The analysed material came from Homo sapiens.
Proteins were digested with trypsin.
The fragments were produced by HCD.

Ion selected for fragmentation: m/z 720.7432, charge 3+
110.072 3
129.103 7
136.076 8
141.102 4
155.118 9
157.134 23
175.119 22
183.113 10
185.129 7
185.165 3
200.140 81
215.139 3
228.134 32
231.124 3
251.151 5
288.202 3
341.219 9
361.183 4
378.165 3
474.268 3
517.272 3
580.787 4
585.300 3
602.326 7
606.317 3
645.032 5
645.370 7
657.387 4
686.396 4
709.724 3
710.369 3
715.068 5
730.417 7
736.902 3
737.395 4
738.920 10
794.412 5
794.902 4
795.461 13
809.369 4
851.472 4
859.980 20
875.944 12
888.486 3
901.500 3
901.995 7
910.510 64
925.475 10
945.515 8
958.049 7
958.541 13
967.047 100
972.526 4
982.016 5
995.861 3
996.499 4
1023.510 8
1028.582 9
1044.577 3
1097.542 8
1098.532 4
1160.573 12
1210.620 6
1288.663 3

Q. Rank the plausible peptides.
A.
1. NILTEIYRIVSQKQIADR: 0.99

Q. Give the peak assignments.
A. 967.047 is y16^2 | 200.140 is a2 | 910.510 is y15^2 | 228.134 is b2 | 157.134 is int(IA-28) | 175.119 is y1 | 859.980 is y14^2 | 795.461 is y13^2 | 958.541 is y16-17^2 | 738.920 is y12^2 | 341.219 is b3 | 136.076 is imm(Y) | 945.515 is y8 | 602.326 is y5 | 185.129 is int(IA) | 645.370 is y16^3+i | 901.995 is y15-17^2 | 730.417 is y6 | 958.049 is y16-18^2 | 645.032 is y16^3 | 715.068 is prec-17^3 | 851.472 is y14-17^2 | 657.387 is y11^2 | 361.183 is y3 | 585.300 is y5-17 | 474.268 is y4 | 901.500 is y15-18^2 | 215.139 is int(LT) | 1044.577 is y9